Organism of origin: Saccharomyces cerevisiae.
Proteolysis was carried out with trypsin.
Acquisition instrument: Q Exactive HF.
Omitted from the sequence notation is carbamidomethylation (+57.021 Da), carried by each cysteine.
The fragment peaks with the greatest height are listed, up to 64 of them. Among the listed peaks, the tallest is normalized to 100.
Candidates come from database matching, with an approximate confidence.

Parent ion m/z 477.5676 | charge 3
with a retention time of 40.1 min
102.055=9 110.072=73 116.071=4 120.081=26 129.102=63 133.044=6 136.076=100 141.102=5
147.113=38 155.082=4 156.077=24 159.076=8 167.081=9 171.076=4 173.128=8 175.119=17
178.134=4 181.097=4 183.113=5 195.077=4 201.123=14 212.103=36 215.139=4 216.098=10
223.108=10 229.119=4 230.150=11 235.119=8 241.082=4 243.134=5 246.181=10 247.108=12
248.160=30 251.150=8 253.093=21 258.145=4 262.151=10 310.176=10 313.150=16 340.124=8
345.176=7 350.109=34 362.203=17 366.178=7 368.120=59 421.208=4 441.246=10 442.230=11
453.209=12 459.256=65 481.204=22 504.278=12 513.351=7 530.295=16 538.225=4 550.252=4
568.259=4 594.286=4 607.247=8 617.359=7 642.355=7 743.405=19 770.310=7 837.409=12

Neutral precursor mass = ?
The value is 1429.681 Da, the product of (m/z − 1.00728) and 3.

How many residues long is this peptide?
Residues: 13.

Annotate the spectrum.
110.072 H immonium; 116.071 y2-NH3++; 129.102 y1-H2O; 136.076 Y immonium; 147.113 y1; 201.123 a2; 212.103 int. PN; 216.098 int. NT; 229.119 b2; 230.150 y2-H2O; 248.160 y2; 251.150 int. HL; 253.093 int. DH; 258.145 int. LGS; 313.150 int. PNT; 345.176 y3-NH3; 362.203 y3; 366.178 int. DHL; 368.120 int. DDH; 421.208 int. LGSY; 441.246 y4-H2O; 442.230 y4-NH3; 453.209 a4; 459.256 y4; 481.204 b4; 530.295 y5; 594.286 b5; 837.409 y8

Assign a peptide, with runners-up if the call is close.
1. IDDHLGSYAPNTK (confidence 0.99)

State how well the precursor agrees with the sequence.
The mass error is -1.9 ppm, as the calculated m/z is 477.5685.